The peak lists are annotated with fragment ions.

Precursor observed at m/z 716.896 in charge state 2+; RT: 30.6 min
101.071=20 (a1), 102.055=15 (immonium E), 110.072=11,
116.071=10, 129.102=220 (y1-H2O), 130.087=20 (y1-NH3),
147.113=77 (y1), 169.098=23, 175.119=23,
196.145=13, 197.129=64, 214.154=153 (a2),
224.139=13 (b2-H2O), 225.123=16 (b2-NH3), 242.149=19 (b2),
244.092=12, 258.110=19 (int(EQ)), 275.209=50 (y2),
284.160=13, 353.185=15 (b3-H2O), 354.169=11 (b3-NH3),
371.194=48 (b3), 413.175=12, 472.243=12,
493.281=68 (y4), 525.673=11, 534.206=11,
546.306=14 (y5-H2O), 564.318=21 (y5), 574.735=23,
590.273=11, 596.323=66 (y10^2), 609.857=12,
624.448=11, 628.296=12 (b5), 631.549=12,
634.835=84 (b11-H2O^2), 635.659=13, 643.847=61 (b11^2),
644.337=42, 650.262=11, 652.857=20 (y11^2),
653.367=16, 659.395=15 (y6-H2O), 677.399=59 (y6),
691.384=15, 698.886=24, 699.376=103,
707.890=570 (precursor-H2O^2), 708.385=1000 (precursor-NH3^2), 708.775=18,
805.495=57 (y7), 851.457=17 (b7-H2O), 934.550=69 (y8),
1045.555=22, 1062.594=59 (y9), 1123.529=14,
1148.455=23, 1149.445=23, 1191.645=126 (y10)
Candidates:
* QIEQEKLASMKK (99%)
PTMs: none
Monoisotopic mass: 1431.7755 Da
Bond coverage: 10 of 11
Measured neutral mass: 1431.777 Da
Stretches of unproven order: S9-M10

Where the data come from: The biological source of the sample is Homo sapiens. Conditions of this sample: strain: HEK293T; material: cells. Protease: trypsin. The fragmentation method was HCD.